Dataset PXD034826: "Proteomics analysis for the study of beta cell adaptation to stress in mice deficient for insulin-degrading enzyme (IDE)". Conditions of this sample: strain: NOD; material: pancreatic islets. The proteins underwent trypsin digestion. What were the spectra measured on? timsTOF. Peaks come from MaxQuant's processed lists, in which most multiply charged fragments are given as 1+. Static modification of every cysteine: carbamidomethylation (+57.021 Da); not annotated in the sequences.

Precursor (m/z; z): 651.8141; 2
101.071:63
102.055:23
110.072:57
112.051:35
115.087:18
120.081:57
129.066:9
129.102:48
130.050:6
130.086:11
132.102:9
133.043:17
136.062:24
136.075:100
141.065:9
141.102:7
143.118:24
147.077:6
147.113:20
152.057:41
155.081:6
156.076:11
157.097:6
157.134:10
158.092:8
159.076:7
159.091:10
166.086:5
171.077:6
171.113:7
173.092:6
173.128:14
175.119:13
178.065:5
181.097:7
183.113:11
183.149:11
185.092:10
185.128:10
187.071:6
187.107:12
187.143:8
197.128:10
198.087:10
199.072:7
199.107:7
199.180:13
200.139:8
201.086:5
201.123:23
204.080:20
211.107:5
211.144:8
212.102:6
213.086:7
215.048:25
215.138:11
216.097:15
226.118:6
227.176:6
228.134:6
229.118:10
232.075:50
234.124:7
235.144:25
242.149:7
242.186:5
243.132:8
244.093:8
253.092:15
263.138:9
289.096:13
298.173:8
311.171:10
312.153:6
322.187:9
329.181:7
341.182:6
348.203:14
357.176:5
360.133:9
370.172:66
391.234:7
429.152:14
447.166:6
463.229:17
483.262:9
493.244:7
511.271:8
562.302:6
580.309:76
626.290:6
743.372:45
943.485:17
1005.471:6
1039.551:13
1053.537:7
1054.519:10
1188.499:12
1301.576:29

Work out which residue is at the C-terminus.
Valine, V.

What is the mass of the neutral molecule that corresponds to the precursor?
Neutral mass = 2 × (m/z − 1.00728) = 1301.614 Da.

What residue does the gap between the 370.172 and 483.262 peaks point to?
Measured gap 113.090 versus residue mass 113.084: a match to leucine or isoleucine (L/I).

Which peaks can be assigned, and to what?
101.071 -> imm(Q) | 110.072 -> imm(H) | 133.043 -> imm(C(cam)) | 136.075 -> imm(Y) | 204.080 -> a2 | 232.075 -> b2 | 311.171 -> int QSI-H2O | 329.181 -> int QSI | 348.203 -> int PLH | 360.133 -> b3 | 370.172 -> y3 | 429.152 -> b4-H2O | 447.166 -> b4 | 463.229 -> int PLHD | 483.262 -> y4 | 562.302 -> y5-H2O | 580.309 -> y5 | 743.372 -> y6 | 943.485 -> y8 | 1053.537 -> y9-H2O | 1054.519 -> y9-NH3

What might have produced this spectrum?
{"ACQSIYPLHDV": "secure, 99%"}

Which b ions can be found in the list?
b2, b3 and b4.

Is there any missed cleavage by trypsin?
None present.

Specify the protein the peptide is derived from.
Small ribosomal subunit protein eS1 (Rps3a, P97351), residues 200 to 210; it is shared, with other genes numbering 1.

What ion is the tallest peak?
The peak at m/z 136.075 comes from imm(Y), that is, the immonium ion of tyrosine.